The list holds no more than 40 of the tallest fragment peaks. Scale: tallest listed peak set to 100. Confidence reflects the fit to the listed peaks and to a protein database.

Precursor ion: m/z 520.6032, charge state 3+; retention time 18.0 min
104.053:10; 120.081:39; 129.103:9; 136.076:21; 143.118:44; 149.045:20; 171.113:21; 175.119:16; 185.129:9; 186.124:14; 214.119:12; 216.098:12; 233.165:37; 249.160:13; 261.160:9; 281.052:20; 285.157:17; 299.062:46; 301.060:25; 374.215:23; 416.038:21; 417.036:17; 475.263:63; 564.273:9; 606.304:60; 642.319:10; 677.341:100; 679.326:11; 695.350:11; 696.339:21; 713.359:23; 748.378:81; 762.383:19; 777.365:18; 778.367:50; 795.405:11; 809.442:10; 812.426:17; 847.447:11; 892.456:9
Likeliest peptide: AVNVNTNVAAMTAQR (confident)
Calculated mass: 1558.7886 Da | Precursor mass error: -0.5 ppm | Matched intensity: 57% | Protein: Flagellin D (flaD, P0C6C6) | Position in protein: 2-16 | Protein's organism: Vibrio cholerae
Peak labels: [(677.341, "y6"), (748.378, "y7"), (475.263, "y4"), (606.304, "y5"), (143.118, "a2"), (713.359, "b7"), (374.215, "y3"), (696.339, "b7-NH3"), (171.113, "b2"), (812.426, "b8"), (285.157, "b3"), (175.119, "y1"), (186.124, "int(VN-CO)"), (216.098, "int(NT)"), (214.119, "int(VN)"), (847.447, "y8"), (695.350, "y13^2+"), (795.405, "b8-NH3"), (104.053, "imm M")]

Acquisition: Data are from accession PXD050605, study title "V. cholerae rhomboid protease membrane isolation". Sample: Vibrio cholerae O1 biovar El Tor str. N16961. Experimental condition: strain: N16961; material: membrane fraction; fraction: gel band 10. The protease here was trypsin. Recorded on Orbitrap Fusion Lumos.